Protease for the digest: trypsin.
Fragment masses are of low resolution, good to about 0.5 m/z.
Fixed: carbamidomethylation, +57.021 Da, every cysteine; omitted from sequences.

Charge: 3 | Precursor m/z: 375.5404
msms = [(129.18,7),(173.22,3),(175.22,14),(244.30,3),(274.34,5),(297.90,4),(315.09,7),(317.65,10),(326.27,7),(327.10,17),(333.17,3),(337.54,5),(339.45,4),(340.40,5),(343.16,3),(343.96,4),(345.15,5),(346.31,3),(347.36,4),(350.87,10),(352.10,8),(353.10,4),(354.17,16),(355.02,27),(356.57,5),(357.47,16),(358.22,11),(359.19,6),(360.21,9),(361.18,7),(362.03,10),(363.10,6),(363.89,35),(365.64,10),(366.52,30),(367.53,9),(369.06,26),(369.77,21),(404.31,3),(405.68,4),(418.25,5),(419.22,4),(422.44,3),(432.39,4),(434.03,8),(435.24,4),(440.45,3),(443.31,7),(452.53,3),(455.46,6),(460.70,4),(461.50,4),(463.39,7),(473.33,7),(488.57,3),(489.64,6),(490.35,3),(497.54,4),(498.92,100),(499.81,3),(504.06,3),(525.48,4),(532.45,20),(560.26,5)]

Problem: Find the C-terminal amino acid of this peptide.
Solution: Lysine, i.e. K.

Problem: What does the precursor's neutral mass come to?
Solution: 1123.599 Da, where the mass equals 3 times (m/z − 1.00728).

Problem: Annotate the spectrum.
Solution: 317.65 b(7)-H2O++ | 327.10 b(7)++ or y(10)-H2O+++ | 369.77 precursor-H2O+++ | 473.33 y(5) | 498.92 y(10)++ | 560.26 y(6)

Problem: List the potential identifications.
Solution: GASVHISSAAPK (very high)

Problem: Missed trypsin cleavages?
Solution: Zero missed sites.

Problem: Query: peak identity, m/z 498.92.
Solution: The ion y(10)++ accounts for m/z 498.92: the last 10 residues (SVHISSAAPK), charge 2+.

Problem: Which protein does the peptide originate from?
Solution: TAR DNA-binding protein 43 (CGI_10019609, K1PHE2), residues 265 to 276.

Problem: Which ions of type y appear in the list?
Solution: y5, y6 and y10.